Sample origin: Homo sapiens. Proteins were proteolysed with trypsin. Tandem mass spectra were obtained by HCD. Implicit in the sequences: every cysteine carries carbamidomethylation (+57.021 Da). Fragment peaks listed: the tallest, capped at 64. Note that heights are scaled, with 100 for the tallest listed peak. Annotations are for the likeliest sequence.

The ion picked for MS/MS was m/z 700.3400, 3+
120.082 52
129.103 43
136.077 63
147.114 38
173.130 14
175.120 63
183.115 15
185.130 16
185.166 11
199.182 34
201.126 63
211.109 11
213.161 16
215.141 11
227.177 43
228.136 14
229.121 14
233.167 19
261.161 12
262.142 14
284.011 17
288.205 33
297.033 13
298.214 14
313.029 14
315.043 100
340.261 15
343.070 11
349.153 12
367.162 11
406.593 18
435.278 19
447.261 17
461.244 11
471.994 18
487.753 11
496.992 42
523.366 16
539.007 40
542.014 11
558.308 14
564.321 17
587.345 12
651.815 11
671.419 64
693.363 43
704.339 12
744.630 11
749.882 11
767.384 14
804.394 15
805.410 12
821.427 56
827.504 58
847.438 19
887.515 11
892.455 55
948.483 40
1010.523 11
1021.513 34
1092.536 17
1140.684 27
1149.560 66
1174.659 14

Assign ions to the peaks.
175.120 [y1 +R] | 288.205 [y2 +L] | 435.278 [y3 +F] | 564.321 [y4 +E] | 693.363 [y5 +E] | 821.427 [y6 +Q] | 892.455 [y7 +A] | 1021.513 [y8 +E] | 1092.536 [y9 +A] | 1149.560 [y10 +G] | 767.384 [y14++] | 229.121 [b2 +EV] | 804.394 [y6-NH3] | 211.109 [b2-H2O] | 201.126 [a2] | 228.136 [internal VGA] | 120.082 [F immonium] | 136.077 [Y immonium]

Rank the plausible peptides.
{"EVSSYPSTVGAEAQEEFLR": "99%"}

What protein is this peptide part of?
DNA fragmentation factor subunit beta (DFFB, O76075), residues 170 to 188.